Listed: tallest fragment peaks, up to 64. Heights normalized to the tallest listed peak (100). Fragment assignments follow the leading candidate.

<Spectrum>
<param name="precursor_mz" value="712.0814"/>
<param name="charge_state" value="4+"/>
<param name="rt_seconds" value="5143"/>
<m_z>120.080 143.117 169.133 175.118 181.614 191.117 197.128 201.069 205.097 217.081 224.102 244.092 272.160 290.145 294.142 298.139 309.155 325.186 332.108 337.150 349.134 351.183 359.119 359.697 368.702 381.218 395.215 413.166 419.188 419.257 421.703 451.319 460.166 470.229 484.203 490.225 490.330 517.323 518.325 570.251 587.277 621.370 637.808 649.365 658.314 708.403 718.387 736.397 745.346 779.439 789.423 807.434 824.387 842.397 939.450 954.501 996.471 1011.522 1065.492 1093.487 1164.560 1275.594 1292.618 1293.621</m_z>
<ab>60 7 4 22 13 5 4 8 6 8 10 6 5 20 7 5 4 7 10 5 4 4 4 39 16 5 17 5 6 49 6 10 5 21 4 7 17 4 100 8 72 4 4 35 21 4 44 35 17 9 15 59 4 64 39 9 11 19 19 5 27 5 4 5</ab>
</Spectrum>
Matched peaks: 175.118 y1 +R, 290.145 y2 +D, 419.188 y3 +E, 490.225 y4 +A, 587.277 y5 +P, 294.142 y5 2+, 658.314 y6 +A, 745.346 y7 +S, 842.397 y8 +P, 421.703 y8 2+, 939.450 y9 +P, 470.229 y9 2+, 996.471 y10 +G, 419.257 b1 +[TMTpro]-N, 518.325 b2 +V, 649.365 b3 +M, 736.397 b4 +S, 807.434 b5 +A, 954.501 b6 +F, 1011.522 b7 +G, 570.251 y5-NH3, 824.387 y8-H2O, 1065.492 y11-H3PO4, 1164.560 y12-H3PO4, 1292.618 y13-H3PO4, 718.387 b4-H2O, 789.423 b5-H2O, 490.330 a2, 621.370 a3, 708.403 a4, 779.439 a5, 205.097 internal FG, 217.081 internal TD, 244.092 internal DQ, 272.160 internal GLT, 298.139 internal PAE, 332.108 internal TDD, 359.119 internal DDQ, 413.166 internal PAED, 460.166 internal TDDQ, 120.080 imm(F), 1293.621 y13-H3PO4 isotope
Putative peptide: [TMTpro]-NVMSAFGLTDDQVS[Phospho]GPPSAPAEDR
Probability: 98%
Elemental formula: C111[13C]7H187N30[15N]2O45PS
Error: +0.1 ppm
Matched intensity: 83%
Bonds covered: 17 of 23
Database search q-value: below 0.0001
Source protein: Protein TFG (TFG, Q92734)
Protein positions: 180-203
Taxon: Homo sapiens
Precursor neutral mass: 2844.296 Da

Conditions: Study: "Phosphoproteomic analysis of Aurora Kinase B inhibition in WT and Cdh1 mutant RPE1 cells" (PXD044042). Species sampled: Homo sapiens. Urea lysis, reduction/alkylation, LysC/trypsin digestion, TMT16 labelling, pooling, Fe-NTA phosphopeptide enrichment, StageTip desalting; hrMS2 on Orbitrap Eclipse (flow-through fractionated by basic reverse phase for RTS-SPS-MS3). Experimental condition: strain: RPE1; material: cells; tmt mix: wild type and Cdh1 mutant, barasertib and untreated. Protease used: trypsin. Instrument: Orbitrap Eclipse (fragmentation by HCD).